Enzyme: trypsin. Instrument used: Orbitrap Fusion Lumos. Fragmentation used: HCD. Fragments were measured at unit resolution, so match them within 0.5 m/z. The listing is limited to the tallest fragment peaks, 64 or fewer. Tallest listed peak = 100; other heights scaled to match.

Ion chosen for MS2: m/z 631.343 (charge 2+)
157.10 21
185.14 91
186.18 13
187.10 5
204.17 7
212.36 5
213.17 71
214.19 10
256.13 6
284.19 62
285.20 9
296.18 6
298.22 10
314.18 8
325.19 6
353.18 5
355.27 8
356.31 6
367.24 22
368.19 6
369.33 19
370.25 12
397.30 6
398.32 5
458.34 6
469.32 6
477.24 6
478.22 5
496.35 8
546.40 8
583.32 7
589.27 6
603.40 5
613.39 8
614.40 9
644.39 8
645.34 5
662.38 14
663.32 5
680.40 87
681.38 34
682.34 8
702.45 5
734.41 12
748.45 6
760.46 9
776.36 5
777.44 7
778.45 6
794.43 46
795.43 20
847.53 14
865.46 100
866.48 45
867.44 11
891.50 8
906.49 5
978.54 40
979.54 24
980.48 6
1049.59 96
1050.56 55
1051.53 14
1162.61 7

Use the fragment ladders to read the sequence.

The precursor m/z of 631.343 at charge 2+ translates to a neutral mass of 1260.671 Da.

We read the y series from the C-terminus, starting from water plus a proton (19.018):
y2 204.17: +185.15 = a gap that fits A + N, or G + K/Q (order open)
y3 367.24: +163.07 = Y
y4 496.35: +129.11 = E
y5 583.32: +86.97 = S
y6 680.40: +97.08 = P
y7 794.43: +114.03 = N
y8 865.46: +71.03 = A
y9 978.54: +113.08 = L/I
y10 1049.59: +71.05 = A
y11 1162.61: +113.02 = L/I
Subtract the last y ion from the whole peptide (MH+): 99.07 = V

b-ion series, N-terminus onward, starting at 1.007 (a proton):
b2 213.17: +212.16 = a gap that fits D + P, or L/I + V (order open)
b3 284.19: +71.02 = A
b4 397.30: +113.11 = L/I

Together the steps give VLALANPSEY<gap 185.15>, with each open stretch written as its mass. L = Leu or Ile.

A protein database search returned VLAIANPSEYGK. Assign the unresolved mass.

185.15 Da is GK, whose residues add up to 185.116.
The whole peptide comes to 1260.671 Da, against 1260.671 measured.

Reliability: 0.99
Labelled peaks: y(2) (204.17), y(3) (367.24), y(4) (496.35), y(5) (583.32), y(6) (680.40), y(7) (794.43), y(8) (865.46), y(9) (978.54), y(10) (1049.59), y(11) (1162.61), b(2) (213.17), b(3) (284.19), b(4) (397.30), y(7)-H2O (776.36), y(7)-NH3 (777.44), y(8)-H2O (847.53), b(8)-H2O (748.45), a(2) (185.14), a(4) (369.33), y(6)-H2O or b(7)-NH3 (662.38), y(3)+i (368.19), y(6)+i (681.38), y(7)+i (795.43), y(8)+i (866.48), y(9)+i (979.54), y(10)+i (1050.56)